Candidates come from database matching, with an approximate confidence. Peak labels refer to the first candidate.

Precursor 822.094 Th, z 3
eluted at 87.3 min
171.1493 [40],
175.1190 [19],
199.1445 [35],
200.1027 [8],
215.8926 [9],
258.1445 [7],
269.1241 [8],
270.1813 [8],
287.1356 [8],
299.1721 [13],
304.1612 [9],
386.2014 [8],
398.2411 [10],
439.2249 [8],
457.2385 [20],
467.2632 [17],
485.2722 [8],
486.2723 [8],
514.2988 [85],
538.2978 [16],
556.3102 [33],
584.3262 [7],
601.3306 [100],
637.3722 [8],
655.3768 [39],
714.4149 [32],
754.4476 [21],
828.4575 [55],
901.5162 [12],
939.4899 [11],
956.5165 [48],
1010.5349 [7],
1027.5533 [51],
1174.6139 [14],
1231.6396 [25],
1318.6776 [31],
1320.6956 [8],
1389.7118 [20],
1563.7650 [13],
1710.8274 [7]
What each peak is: 1563.7650 y14; 1710.8274 y15; 199.1445 b2; 270.1813 b3; 398.2411 b5; 485.2722 b6; 556.3102 b7; 655.3768 b8; 754.4476 b9; 901.5162 b10; 299.1721 y5-H2O++; 467.2632 b6-H2O; 538.2978 b7-H2O; 637.3722 b8-H2O; 171.1493 a2; 200.1027 int AGA; 258.1445 int SAV; 287.1356 int AGAS
Top hit: VVAGASAVVFC[+57.0215]ASGFAQNLSPIER[+14.0157]
Confidence: 65%
Competing matches: VVAGASAVVFC[+57.0215]ASGFAQNLSPIE[+14.0157]R, probability 20%
Positional isomers that this scan does not fully resolve.
Observed mass: 2463.260 Da

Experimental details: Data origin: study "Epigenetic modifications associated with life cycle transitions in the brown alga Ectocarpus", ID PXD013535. The sample was taken from Ectocarpus siliculosus. Conditions of this sample: strain: Ec32; material: histones from isolated nuclei; extract: acid-extracted histones, SDS-PAGE gel band, protease digest. Cleaved with trypsin. Acquisition details: instrument Q Exactive HF-X, fragmentation HCD.